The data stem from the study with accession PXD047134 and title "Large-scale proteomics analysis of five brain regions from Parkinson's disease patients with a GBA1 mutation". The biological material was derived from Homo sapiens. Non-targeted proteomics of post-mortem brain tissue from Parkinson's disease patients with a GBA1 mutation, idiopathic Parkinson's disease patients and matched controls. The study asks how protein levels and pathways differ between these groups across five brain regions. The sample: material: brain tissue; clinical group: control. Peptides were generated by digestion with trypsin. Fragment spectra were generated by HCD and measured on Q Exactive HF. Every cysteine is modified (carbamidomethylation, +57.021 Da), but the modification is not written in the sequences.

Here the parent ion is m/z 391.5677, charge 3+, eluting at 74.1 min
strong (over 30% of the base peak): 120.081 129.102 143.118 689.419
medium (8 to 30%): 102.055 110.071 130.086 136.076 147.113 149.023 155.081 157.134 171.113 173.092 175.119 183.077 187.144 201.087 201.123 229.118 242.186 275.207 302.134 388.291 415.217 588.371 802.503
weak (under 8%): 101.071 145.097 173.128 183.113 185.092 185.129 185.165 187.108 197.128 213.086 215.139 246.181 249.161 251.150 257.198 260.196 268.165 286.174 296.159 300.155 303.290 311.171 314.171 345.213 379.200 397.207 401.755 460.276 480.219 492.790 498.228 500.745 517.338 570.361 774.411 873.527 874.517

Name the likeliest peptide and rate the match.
{"QELLKTEALK": "85%", "QELLTKEALK": "15%"}
The order of two neighbouring residues is in doubt.

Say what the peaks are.
a(1) 101.071
immonium E 102.055
y(1)-H2O 129.102
y(1)-NH3 130.086
y(1) 147.113
y(2)-H2O 242.186
y(2) 260.196
y(6)²⁺ 345.213
y(7)²⁺ 401.755
y(4) 460.276
y(6) 689.419
y(7) 802.503

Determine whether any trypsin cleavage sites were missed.
1 missed, following K5.

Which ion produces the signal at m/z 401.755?
The m/z 401.755 peak is y(7)²⁺, meaning the last 7 residues (LKTEALK), charge 2+.

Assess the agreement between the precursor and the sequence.
The calculated value is m/z 391.5677, and the resulting error is 0.0 ppm.

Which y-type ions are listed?
y1, y2, y4, y6 and y7.